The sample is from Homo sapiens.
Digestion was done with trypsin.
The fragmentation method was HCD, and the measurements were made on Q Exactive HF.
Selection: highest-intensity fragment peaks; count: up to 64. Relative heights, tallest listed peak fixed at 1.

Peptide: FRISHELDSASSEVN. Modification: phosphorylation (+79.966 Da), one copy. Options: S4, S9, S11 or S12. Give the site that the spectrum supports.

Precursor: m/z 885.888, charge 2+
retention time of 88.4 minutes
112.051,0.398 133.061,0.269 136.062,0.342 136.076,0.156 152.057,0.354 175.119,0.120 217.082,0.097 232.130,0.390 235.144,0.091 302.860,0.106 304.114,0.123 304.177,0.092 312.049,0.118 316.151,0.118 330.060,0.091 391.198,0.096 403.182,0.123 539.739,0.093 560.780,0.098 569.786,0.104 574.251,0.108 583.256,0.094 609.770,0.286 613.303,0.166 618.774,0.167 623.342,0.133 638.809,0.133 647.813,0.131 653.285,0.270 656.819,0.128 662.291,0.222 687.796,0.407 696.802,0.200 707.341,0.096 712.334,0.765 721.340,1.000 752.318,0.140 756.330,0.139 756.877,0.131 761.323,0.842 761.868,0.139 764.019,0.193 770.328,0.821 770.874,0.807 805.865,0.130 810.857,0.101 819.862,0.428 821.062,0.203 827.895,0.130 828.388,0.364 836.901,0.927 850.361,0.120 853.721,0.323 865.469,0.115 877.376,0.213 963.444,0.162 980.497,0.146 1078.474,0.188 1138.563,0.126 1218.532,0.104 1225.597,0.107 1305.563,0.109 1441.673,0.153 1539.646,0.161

S4 is the modified position, so the peptide reads FRIS(ph)HELDSASSEVN. ion(s): b6 at 850.361, b7 at 963.444 and b8 at 1078.474 | fits: S4 | does not fit: S9. The evidence from b10²⁺ at 618.774, b7 at 963.444 and b8 at 1078.474 fits S4 and not S11. When tested against b10²⁺ at 618.774, b11²⁺ at 662.291 and b8 at 1078.474, the placement at S4 holds and the placement at S12 does not.

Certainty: 0.99
Peak identities: 133.061 y1, 217.082 internal-SE, 232.130 y2, 304.114 internal-SSE, 304.177 b2, 316.151 internal-LDS, 403.182 internal-SSEV, 539.739 b8²⁺, 569.786 b10-H3PO4²⁺, 574.251 b9-H2O²⁺, 583.256 b9²⁺, 609.770 b10-H2O²⁺, 613.303 b11-H3PO4²⁺, 618.774 b10²⁺, 623.342 b5-H3PO4, 653.285 b11-H2O²⁺, 656.819 b12-H3PO4²⁺, 662.291 b11²⁺, 696.802 b12-H2O²⁺, 721.340 b13-H3PO4²⁺, 761.323 b13-H2O²⁺, 770.328 b13²⁺, 770.874 b14-H3PO4²⁺, 810.857 b14-H2O²⁺, 819.862 b14²⁺, 836.901 prec-H3PO4²⁺, 850.361 b6, 865.469 b7-H3PO4, 877.376 prec-NH3²⁺, 963.444 b7, 980.497 b8-H3PO4, 1078.474 b8, 1138.563 b10-H3PO4, 1218.532 b10-H2O, 1225.597 b11-H3PO4, 1305.563 b11-H2O, 1441.673 b13-H3PO4, 1539.646 b13